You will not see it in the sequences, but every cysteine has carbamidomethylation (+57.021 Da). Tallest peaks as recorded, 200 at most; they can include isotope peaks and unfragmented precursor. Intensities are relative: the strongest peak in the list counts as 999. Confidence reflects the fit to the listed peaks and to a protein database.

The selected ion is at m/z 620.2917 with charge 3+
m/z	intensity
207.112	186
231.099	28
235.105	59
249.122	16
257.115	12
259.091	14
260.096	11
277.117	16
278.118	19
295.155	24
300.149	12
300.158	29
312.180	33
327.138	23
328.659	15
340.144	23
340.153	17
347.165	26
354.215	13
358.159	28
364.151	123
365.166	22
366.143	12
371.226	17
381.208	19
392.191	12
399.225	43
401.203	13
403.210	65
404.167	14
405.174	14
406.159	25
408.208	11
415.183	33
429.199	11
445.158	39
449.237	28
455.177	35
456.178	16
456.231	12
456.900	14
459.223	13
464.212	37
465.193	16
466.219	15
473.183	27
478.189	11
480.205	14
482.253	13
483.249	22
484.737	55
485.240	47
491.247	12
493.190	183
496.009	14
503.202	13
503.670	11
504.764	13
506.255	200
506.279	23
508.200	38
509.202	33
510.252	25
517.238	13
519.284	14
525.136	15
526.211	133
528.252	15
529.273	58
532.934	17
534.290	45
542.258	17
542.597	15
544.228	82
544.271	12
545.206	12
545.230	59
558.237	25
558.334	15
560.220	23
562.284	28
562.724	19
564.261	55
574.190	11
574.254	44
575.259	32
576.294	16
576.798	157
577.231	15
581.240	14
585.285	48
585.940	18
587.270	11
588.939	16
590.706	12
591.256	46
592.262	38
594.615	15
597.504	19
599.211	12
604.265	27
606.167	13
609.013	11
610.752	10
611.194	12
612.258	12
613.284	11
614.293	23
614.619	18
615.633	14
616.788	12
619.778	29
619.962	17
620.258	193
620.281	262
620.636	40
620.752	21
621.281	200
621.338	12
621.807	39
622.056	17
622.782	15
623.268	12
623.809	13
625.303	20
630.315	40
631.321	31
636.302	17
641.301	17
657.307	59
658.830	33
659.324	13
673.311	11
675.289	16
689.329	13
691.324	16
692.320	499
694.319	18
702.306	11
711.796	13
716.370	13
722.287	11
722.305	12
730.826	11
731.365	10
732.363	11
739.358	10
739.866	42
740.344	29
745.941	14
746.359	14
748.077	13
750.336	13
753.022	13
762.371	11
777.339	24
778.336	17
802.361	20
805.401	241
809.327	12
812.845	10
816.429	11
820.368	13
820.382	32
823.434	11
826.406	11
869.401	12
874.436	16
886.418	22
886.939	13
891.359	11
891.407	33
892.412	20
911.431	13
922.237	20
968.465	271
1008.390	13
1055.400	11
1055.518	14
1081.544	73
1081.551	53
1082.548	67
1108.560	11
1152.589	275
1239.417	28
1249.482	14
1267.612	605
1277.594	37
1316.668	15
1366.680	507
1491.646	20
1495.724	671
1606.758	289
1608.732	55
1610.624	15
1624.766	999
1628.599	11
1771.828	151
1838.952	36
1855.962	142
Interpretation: SFEEVDALYIADGHHR
Confidence in the match: 99%
PTMs: none
Calculated monoisotopic mass: 1857.8646 Da
Precursor error: -6.1 ppm
Intensity explained: 62%
Bonds covered: 13 of 15
Protein: DUF1015 domain-containing protein (Amuc_0704, B2UQ06)
Position in protein: 198-213
Taxon: Akkermansia muciniphila
Annotated peaks: a2 207.112, int(EE-28) 231.099, b2 235.105, int(FE-28) 249.122, int(EE) 259.091, int(FE) 277.117, y2-17 295.155, y2 312.180, int(EEV) 358.159, b3 364.151, int(VDAL) 399.225, y7^2 403.210, int(FEE) 406.159, int(EVDA) 415.183, y3 449.237, a4 465.193, int(EEVD) 473.183, y8^2 484.737, y8^2 isotope 485.240, b4 493.190, y4 506.255, y14^3 542.258, y14^3 isotope 542.597, b5-18 574.254, b5-18 isotope 575.259, y10^2 576.798, parent-18^3 614.293, parent-17^3 614.619, y11-18^2 625.303, y6-17 675.289, y6 692.320, y13-18^2 739.358, y7 805.401, y15^2 886.418, b8 891.407, b8 isotope 892.412, y8 968.465, y9 1081.551, y9 isotope 1082.548, y10 1152.589, y11 1267.612, y12 1366.680, y13 1495.724, y14-18 1606.758, y14 1624.766, y15 1771.828

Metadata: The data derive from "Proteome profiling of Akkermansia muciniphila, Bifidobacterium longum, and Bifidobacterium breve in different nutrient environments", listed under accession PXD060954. The sample under study is from Akkermansia muciniphila ATCC BAA-835. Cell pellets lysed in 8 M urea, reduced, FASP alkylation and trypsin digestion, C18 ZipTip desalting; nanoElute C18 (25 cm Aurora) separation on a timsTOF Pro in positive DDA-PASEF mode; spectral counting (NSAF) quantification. The sample: strain: ATCC BAA-835; treatment: monoculture; medium: BHI base medium; material: cell pellet; time: 24 h. Digestion of the proteins employed trypsin. Data acquired on timsTOF Pro.